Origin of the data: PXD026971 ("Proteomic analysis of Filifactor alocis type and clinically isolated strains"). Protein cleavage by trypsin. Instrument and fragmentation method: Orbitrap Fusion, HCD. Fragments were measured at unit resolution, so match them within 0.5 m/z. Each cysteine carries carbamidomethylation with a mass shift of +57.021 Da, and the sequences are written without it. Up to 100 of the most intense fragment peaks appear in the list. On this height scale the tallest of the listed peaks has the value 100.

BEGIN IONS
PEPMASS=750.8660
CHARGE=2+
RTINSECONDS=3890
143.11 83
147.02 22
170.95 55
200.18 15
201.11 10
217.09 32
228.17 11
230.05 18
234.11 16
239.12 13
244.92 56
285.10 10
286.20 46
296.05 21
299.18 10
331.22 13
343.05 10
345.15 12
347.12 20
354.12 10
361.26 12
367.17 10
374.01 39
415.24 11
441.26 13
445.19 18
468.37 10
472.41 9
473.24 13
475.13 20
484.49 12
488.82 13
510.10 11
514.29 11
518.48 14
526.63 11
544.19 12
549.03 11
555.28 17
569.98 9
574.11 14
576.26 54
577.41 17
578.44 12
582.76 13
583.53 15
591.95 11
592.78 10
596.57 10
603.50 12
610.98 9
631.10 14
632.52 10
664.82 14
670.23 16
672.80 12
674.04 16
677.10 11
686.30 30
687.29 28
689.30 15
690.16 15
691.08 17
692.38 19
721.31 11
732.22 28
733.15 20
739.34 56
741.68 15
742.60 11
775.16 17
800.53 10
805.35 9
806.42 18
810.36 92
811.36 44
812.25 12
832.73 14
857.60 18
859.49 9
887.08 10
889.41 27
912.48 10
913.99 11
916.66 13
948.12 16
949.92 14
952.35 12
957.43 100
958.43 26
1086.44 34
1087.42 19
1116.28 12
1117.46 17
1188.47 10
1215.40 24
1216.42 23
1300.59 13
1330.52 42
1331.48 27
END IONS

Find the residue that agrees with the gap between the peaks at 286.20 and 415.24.
With a residue mass of 129.04, glutamate (E) matches the gap of 129.04.

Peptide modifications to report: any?
None to report.

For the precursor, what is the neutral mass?
1499.717 Da; that is (m/z − 1.00728) times 2.

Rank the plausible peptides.
AVDEEFAYTQLSK
Match confidence: 0.99

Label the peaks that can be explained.
| m/z | ion |
|---|---|
| 957.43 | y8 |
| 810.36 | y7 |
| 143.11 | a2 |
| 739.34 | y6 |
| 170.95 | b2 |
| 576.26 | y5 |
| 286.20 | b3 |
| 811.36 | y7 13C |
| 1330.52 | y11 |
| 1086.44 | y9 |
| 1331.48 | y11 13C |
| 958.43 | y8 13C |
| 1215.40 | y10 |
| 1216.42 | y10 13C |
| 147.02 | y1 |
| 347.12 | y3 |
| 475.13 | y4 |
| 1087.42 | y9 13C |
| 577.41 | y5 13C |
| 234.11 | y2 |
| 741.68 | prec-H2O++ |
| 544.19 | b5 |
| 415.24 | b4 |
| 721.31 | y6-H2O |

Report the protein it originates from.
Peptidase, U32 family (HMPREF0389_00122, D6GRB7), residues 443 to 455.

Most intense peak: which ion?
Ion y8 is the peak at m/z 957.43: the last 8 residues (FAYTQLSK), charge 1+.

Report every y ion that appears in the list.
y1, y2, y3, y4, y5, y6, y7, y8, y9, y10 and y11.